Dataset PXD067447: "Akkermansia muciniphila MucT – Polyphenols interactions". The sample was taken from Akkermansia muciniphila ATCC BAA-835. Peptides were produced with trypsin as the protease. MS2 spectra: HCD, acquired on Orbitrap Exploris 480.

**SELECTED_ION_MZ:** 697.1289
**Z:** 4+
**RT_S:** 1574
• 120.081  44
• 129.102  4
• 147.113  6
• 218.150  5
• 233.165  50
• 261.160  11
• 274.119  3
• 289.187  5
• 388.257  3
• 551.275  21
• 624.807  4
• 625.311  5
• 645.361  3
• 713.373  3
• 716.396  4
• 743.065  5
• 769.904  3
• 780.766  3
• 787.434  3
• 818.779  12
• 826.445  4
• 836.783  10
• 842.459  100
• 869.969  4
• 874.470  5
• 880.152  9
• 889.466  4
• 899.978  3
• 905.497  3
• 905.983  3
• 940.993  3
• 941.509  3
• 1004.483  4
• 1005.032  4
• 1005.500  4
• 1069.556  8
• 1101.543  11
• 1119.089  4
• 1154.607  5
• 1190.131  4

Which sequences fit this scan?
{"FIANLQAARAKREAEELSAAQEVAAK": "99%"}

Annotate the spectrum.
120.081	imm F
129.102	y1-H2O
147.113	y1
218.150	y2
233.165	a2
261.160	b2
289.187	y3
388.257	y4
645.361	y6
716.396	y7
743.065	y21(3+)
780.766	y22(3+)
787.434	y8
818.779	y23(3+)
826.445	b15-H2O(2+)
842.459	y24(3+)
874.470	y9
880.152	y25(3+)
899.978	b16(2+)

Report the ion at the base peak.
The signal at m/z 842.459 is annotated y24(3+): the last 24 residues (ANLQAARAKREAEELSAAQEVAAK), charge 3+.